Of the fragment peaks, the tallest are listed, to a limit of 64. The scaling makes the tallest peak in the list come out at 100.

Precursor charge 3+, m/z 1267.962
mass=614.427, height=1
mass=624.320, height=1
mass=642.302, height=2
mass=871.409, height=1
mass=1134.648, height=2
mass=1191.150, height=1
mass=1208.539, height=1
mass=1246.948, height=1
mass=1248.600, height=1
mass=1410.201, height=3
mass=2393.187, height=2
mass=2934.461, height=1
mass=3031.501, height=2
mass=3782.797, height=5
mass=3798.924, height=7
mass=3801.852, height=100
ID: EGDQIVGATIYFDNLQSGEVTQLLNTM(ox)GHHTVGLK
Assignment confidence: uncertain, 60%
Peak identities: 2393.187 is y22, 642.302 is b6, 871.409 is b9, 3801.852 is parent

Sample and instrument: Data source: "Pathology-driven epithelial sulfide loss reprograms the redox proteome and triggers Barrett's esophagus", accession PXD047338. The sample comes from Homo sapiens. The sample: material: esophageal biopsy. Digest: trypsin. Acquisition was done on timsTOF Pro 2.